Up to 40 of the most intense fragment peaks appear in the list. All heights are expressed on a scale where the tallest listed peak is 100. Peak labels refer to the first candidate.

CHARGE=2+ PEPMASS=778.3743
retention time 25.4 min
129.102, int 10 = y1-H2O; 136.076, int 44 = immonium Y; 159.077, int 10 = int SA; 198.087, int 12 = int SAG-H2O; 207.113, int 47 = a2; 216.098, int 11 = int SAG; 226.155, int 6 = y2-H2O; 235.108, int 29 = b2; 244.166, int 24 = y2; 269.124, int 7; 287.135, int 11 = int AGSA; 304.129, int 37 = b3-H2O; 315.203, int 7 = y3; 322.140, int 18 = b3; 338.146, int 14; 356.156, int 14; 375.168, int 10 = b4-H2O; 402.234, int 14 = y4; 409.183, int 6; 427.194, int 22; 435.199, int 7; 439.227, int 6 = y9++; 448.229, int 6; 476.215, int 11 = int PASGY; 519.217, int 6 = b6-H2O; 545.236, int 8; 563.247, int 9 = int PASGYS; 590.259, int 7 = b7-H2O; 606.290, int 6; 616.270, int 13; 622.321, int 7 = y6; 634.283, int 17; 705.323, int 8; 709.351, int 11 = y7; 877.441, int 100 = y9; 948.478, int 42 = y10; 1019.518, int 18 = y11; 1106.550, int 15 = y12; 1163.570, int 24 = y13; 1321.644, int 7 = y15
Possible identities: {"AYSAGSAAPASGYSAPK": "99%"}
Formula: C68H102N18O24
Precursor error: +1.7 ppm
Bond coverage: 12 of 16
Observed mass: 1554.734 Da

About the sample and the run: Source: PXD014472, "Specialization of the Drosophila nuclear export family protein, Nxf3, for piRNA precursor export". The sample material stems from Drosophila melanogaster. The sample: strain: w1118; material: ovary; genotype: wild type (control); time: 3-5 days old; treatment: Nxf3 immunoprecipitation; extract: anti-Nxf3 immunoprecipitate, on-bead trypsin digest. Enzymatic digestion was performed using trypsin. Data were collected with HCD fragmentation on Q Exactive HF.